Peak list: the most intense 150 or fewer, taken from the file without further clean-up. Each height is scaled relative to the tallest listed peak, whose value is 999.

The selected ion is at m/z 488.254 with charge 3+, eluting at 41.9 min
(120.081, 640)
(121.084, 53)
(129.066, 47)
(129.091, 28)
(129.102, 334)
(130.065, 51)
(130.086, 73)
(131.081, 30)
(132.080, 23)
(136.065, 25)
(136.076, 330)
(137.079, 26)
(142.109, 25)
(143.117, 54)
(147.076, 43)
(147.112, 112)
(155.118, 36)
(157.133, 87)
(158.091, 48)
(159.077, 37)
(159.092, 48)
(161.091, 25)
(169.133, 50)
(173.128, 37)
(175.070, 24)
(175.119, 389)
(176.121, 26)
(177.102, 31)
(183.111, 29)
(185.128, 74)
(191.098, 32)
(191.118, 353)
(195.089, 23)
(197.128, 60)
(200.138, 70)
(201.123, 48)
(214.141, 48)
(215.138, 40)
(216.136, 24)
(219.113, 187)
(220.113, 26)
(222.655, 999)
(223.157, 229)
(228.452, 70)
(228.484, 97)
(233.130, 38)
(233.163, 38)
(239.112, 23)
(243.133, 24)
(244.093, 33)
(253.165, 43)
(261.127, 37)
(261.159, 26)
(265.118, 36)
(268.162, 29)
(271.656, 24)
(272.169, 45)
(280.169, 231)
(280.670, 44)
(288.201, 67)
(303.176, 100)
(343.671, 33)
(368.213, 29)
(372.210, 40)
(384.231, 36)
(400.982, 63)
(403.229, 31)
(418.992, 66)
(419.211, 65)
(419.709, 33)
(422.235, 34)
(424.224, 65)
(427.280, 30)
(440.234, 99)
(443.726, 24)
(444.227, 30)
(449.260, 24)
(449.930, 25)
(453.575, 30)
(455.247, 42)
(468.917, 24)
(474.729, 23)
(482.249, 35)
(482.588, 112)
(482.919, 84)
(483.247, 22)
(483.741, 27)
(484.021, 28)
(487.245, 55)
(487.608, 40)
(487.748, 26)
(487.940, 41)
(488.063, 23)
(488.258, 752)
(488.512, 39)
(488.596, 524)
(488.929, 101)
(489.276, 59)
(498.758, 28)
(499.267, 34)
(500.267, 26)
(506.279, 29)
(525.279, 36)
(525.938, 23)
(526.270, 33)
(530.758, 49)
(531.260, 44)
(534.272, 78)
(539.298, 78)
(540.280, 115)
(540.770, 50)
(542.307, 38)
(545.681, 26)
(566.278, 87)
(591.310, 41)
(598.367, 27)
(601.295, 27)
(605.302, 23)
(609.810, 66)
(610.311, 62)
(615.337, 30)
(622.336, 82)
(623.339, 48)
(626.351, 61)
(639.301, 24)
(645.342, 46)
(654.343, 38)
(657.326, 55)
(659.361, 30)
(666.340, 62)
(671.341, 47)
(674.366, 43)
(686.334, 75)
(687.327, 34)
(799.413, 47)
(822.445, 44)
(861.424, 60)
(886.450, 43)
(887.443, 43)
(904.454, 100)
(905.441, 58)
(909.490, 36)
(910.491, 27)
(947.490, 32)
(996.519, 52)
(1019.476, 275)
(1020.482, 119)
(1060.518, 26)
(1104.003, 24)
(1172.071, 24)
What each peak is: {"175.119": "y1 +R", "303.176": "y2 +Q", "440.234": "y3 +H", "539.298": "y4 +V", "686.334": "y5 +M(ox)", "343.671": "y5++", "799.413": "y6 +L", "886.450": "y7 +S", "443.726": "y7++", "1060.518": "y9 +SS", "530.758": "y9++", "566.278": "y10++ +A", "219.113": "b2 +AF", "403.229": "b4 +IA", "158.091": "y1-NH3", "622.336": "y5-CH4SO", "996.519": "y9-CH4SO", "498.758": "y9-CH4SO++", "191.118": "a2", "482.249": "precursor-H2O+++", "120.081": "imm. F", "121.084": "imm. F isotope", "176.121": "y1 isotope", "220.113": "b2 isotope", "531.260": "y9++ isotope", "623.339": "y5-CH4SO isotope"}
ID: AFIASSSLM(ox)VHQR [99%]
Modified residues: oxidation on M9
Molecular formula: C63H103N19O19S
Explained intensity: 23%
Organism: Homo sapiens
Precursor neutral mass: 1461.740 Da
Order not shown by the fragments: A1-F2

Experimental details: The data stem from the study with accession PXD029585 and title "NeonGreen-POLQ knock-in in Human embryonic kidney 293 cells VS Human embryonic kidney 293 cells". Organism(s): Homo sapiens. Sample details: strain: HEK-293T; material: nuclear extract; extract: mNeonGreen-Trap immunoprecipitation. Enzyme: trypsin. Peptides were fragmented with HCD and the spectra were recorded on Orbitrap Exploris 480.